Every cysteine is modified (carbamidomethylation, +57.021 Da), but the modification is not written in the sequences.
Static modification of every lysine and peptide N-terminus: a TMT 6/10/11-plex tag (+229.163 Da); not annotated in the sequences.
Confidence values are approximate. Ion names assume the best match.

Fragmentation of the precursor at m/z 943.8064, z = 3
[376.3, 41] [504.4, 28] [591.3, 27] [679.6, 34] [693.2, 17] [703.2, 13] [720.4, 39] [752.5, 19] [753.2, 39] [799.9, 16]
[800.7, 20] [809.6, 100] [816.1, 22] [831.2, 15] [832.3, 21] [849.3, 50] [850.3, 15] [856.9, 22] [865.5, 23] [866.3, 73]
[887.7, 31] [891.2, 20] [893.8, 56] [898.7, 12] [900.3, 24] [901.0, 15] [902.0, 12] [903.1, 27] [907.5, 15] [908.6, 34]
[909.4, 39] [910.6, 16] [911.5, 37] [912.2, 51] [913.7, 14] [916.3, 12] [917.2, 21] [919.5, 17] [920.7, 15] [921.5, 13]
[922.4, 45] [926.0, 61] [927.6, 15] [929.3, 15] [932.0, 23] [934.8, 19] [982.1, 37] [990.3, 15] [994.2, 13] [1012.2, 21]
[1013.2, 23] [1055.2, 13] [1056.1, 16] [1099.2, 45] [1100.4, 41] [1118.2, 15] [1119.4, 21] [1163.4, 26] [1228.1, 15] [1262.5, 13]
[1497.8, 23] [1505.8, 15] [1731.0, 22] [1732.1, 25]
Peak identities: 376.3 is y1+ +K; 504.4 is y2+ +Q; 591.3 is y3+ +S; 720.4 is y4+ +E; 849.3 is y5+ +E; 1099.2 is y7+ +SY; 990.3 is b8+; 1262.5 is b11+ +QGS; 753.2 is b13++ +LE; 809.6 is b14++ +L; 1731.0 is b15+ +L; 866.3 is b15++; 909.4 is b16++ +S; 1163.4 is b20++; 832.3 is y5-NH3+; 679.6 is b12-H2O++; 982.1 is b17-H2O++; 856.9 is y13++ or b15-H2O++; 850.3 is y5+ isotope; 1732.1 is b15+ isotope
What it could be: {"GTPDSESSQGSLELLSYEESQK": 0.99}
PTMs: only the fixed ones
Precursor error: +0.2 ppm
Backbone bonds with an ion: 11 of 21
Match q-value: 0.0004
From protein: Unconventional myosin-IXa (MYO9A, B2RTY4)
Taxon: Homo sapiens
Neutral mass: 2828.397 Da
Residues the ladder does not order: G1-S8, Q9-S11, L12-E13

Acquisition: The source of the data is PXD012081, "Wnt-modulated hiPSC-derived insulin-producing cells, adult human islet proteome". The sample is from Homo sapiens. Experimental condition: run type: fraction series; material: hiPSC-derived pancreatic endocrine cells and adult pancreatic islets (mixed in TMT pool); extract: basic pH reversed-phase peptide fraction. The peptides come from proteins digested with trypsin. MS2 spectra: CID, acquired on Orbitrap Fusion. The fragment scans are low resolution (about ±0.5 m/z).